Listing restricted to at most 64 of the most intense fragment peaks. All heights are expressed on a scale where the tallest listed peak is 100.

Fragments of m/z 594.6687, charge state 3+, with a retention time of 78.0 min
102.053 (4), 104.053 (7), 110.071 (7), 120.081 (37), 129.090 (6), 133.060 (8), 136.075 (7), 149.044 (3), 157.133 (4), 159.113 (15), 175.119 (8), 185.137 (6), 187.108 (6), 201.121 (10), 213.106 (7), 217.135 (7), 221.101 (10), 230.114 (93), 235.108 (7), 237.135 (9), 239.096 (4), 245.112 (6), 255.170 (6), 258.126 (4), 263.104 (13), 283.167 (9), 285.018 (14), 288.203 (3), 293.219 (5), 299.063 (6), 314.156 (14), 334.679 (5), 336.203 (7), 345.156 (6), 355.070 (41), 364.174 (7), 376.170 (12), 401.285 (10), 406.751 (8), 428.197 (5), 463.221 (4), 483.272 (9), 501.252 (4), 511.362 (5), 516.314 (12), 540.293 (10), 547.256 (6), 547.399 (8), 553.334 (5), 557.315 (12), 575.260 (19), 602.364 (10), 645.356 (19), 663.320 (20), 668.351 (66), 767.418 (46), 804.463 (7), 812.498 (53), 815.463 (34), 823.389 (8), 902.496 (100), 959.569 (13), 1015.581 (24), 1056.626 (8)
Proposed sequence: HVVFGQVISGLEDLIR [secure, 99%]
Monoisotopic mass: 1780.9836 Da | Precursor mass error: +0.4 ppm | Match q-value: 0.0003 | Order not fixed by the main ion series: H1-V2, G10-L11
Peaks accounted for: {"110.071": "imm(H)", "120.081": "imm(F)", "175.119": "y(1)+", "237.135": "b(2)+", "288.203": "y(2)+", "334.679": "b(6)++", "336.203": "b(3)+", "401.285": "y(3)+", "483.272": "b(4)+", "516.314": "y(4)+", "540.293": "b(5)+", "645.356": "y(5)+", "668.351": "b(6)+", "767.418": "b(7)+", "815.463": "y(7)+", "902.496": "y(8)+", "1015.581": "y(9)+"}

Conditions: Digestion: trypsin.